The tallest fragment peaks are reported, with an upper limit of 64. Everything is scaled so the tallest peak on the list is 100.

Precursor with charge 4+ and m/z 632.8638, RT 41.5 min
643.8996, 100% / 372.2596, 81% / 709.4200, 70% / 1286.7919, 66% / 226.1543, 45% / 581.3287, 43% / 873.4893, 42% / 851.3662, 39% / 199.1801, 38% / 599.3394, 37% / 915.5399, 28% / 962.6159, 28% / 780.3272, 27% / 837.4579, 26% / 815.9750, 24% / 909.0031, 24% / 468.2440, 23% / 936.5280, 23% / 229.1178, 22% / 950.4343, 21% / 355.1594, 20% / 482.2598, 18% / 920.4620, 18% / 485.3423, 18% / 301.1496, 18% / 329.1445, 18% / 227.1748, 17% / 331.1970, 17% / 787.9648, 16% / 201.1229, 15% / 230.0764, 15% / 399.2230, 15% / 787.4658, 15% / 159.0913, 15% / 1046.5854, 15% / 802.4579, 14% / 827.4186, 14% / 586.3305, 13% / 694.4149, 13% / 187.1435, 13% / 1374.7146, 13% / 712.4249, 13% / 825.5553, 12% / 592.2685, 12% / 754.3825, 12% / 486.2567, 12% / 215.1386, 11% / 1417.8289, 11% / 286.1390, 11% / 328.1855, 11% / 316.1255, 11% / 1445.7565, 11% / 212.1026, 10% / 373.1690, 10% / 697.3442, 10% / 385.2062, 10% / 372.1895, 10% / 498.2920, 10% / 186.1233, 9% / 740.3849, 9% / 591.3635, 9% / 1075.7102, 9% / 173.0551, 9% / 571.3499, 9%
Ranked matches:
1) LLGDVTIAN(deam)GGVMPNIHNLLLPKK | 0.99
Mods: deamidation on N9 | Formula: C114H194N30O32S | Theoretical neutral mass: 2527.4196 Da | Precursor error: +2.6 ppm | Explained intensity: 63% | Order not shown by the fragments: G3-D4, G11-V12, P14-I16, N18-L20, P22-K24
Identified fragments: 173.0551 (internal-GD), 187.1435 (internal-TI-CO), 199.1801 (a2), 201.1229 (internal-VT), 212.1026 (internal-PN), 215.1386 (internal-TI), 226.1543 (internal-PK), 227.1748 (b2), 230.0764 (internal-N(deam)GG), 286.1390 (internal-LGD), 329.1445 (internal-N(deam)GGV), 372.2596 (y3), 373.1690 (internal-GDVT), 385.2062 (internal-LGDV), 399.2230 (b4), 485.3423 (y4), 498.2920 (b5), 581.3287 (b6-H2O), 599.3394 (b6), 643.8996 (y11^2), 694.4149 (b7-H2O), 709.4200 (y12^2), 712.4249 (b7), 787.4658 (y14^2), 787.9648 (y14^2+i), 815.9750 (y15^2), 825.5553 (y7), 873.4893 (y16^2), 909.0031 (y17^2), 962.6159 (y8), 1286.7919 (y11), 1417.8289 (y12)

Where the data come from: Sampled organism(s): Nicotiana benthamiana. The sample: material: leaf; treatment: vehicle (DMSO). Proteins were subjected to digestion with trypsin. Instrument used: Q Exactive. Fragmentation used: HCD.